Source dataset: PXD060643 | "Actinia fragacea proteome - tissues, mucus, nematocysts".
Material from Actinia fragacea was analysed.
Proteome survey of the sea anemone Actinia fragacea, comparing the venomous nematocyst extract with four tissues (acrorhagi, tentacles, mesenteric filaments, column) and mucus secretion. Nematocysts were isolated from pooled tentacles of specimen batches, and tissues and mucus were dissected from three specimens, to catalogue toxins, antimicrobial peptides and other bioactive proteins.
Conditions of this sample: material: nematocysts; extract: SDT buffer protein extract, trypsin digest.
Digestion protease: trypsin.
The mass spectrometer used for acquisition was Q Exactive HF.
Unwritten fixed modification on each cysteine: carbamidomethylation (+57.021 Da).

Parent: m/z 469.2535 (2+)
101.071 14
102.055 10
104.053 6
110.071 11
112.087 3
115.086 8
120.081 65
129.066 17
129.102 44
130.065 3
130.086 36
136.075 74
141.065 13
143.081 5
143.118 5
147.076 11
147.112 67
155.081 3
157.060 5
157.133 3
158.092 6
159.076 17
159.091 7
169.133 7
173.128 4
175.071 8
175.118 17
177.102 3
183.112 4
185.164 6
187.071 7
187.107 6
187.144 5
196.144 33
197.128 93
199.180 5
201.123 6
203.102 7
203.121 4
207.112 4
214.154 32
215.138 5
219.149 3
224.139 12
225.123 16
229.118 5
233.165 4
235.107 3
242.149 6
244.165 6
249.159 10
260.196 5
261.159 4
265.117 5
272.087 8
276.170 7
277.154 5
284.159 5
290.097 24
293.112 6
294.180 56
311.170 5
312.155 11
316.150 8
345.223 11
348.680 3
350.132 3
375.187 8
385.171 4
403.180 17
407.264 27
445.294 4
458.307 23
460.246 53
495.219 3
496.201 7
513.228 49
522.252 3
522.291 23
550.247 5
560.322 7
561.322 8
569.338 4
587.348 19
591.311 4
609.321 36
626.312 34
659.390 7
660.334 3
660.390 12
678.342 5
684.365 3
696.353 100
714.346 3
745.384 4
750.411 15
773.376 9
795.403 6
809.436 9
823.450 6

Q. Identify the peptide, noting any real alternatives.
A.
1. QLSSDLFK - 0.99

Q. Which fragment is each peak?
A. {"101.071": "a1", "120.081": "imm(F)", "129.102": "y1-H2O", "130.086": "y1-NH3", "147.076": "internal SS-CO", "147.112": "y1", "157.060": "internal SS-H2O", "173.128": "internal LS-CO", "175.071": "internal SS", "183.112": "internal LS-H2O", "201.123": "internal LS", "214.154": "a2", "224.139": "b2-H2O", "225.123": "b2-NH3", "229.118": "internal DL", "233.165": "internal LF-CO", "242.149": "b2", "261.159": "internal LF", "272.087": "internal SSD-H2O", "276.170": "y2-H2O", "277.154": "y2-NH3", "290.097": "internal SSD", "294.180": "y2", "311.170": "b3-H2O", "312.155": "b3-NH3", "316.150": "internal SDL", "348.680": "y6++", "403.180": "internal LSSD", "407.264": "y3", "460.246": "parent-H2O++", "513.228": "b5-H2O", "522.291": "y4", "591.311": "y5-H2O", "609.321": "y5", "626.312": "b6-H2O", "678.342": "y6-H2O", "696.353": "y6", "773.376": "b7-H2O", "809.436": "y7"}
Further peaks fit a co-eluting peptide: DAYEIGIR, 2+, precursor 468.74. Ions: y1 175.118, b2 187.071, y3 345.223, b3 350.132, y4 458.307, y5 587.348, y6 750.411